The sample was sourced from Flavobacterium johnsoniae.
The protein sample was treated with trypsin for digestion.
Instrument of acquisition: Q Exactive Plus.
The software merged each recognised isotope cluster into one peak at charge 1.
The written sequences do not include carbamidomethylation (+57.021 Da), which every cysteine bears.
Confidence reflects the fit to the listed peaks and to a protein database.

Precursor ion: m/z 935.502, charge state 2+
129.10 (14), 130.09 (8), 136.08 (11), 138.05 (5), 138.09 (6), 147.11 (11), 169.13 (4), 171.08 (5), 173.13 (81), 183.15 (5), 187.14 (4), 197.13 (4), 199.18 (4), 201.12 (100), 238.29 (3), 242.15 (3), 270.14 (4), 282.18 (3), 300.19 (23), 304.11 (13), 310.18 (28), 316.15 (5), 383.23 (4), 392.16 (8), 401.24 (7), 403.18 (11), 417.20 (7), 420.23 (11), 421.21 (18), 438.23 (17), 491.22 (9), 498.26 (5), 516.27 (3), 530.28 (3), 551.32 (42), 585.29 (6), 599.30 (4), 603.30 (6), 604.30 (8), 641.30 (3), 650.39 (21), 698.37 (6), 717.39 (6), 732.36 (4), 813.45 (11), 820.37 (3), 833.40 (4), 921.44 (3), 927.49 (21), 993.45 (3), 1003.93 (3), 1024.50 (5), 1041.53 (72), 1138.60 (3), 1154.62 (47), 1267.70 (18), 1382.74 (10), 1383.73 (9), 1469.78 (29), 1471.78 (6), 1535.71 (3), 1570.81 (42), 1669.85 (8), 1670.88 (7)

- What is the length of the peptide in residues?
  16 residues.

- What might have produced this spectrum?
  TVVTSDLINNYVLQYK (99%)

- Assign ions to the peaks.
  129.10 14 y1-H2O
130.09 8 y1-NH3
136.08 11 Y immonium
138.05 5 n/a
138.09 6 n/a
147.11 11 y1
169.13 4 n/a
171.08 5 n/a
173.13 81 a2
183.15 5 n/a
187.14 4 n/a
197.13 4 n/a
199.18 4 n/a
201.12 100 b2
238.29 3 n/a
242.15 3 LQ internal
270.14 4 n/a
282.18 3 b3-H2O
300.19 23 b3
304.11 13 TSD internal
310.18 28 y2
316.15 5 SDL internal
383.23 4 b4-H2O
392.16 8 NNY internal
401.24 7 b4
403.18 11 VTSD internal
417.20 7 TSDL internal
420.23 11 y3-H2O
421.21 18 y3-NH3
438.23 17 y3
491.22 9 NNYV internal
498.26 5 n/a
516.27 3 n/a
530.28 3 n/a
551.32 42 y4
585.29 6 b6-H2O
599.30 4 n/a
603.30 6 b6
604.30 8 n/a
641.30 3 n/a
650.39 21 y5
698.37 6 b7-H2O
717.39 6 n/a
732.36 4 n/a
813.45 11 y6
820.37 3 n/a
833.40 4 n/a
921.44 3 n/a
927.49 21 y7
993.45 3 n/a
1003.93 3 n/a
1024.50 5 n/a
1041.53 72 y8
1138.60 3 n/a
1154.62 47 y9
1267.70 18 y10
1382.74 10 y11
1383.73 9 n/a
1469.78 29 n/a
1471.78 6 n/a
1535.71 3 n/a
1570.81 42 y13
1669.85 8 n/a
1670.88 7 n/a